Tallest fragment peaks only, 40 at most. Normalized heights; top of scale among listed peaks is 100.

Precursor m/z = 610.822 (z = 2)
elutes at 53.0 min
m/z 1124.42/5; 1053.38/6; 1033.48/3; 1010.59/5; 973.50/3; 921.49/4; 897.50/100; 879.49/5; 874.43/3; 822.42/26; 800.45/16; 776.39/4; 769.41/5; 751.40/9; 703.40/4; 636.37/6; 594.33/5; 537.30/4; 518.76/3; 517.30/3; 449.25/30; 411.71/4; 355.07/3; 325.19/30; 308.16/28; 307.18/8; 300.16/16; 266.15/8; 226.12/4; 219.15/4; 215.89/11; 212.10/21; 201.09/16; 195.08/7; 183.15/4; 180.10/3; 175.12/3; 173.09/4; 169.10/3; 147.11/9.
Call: AEVVPMYGVQK - 99%
Mods: none; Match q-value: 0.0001; Observed mass: 1219.629 Da
Annotation:
- y7, 822.42
- b3, 300.16
- b2, 201.09
- y1, 147.11
- y5, 594.33
- y7 2+, 411.71
- a2, 173.09
- y8, 921.49
Looks chimeric with: NPLPPSVGVVDK, 2+, precursor 611.35. Ions: b2 212.10, b3 325.19, y5 517.30, y7 703.40, y8 800.45, y9 897.50, y10 1010.59

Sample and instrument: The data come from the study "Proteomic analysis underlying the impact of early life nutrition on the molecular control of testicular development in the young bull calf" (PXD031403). The sample analysed here came from Bos taurus. Sample details: material: testes parenchyma. Peptides were produced with trypsin as the protease. Instrument and fragmentation method: Q Exactive, HCD.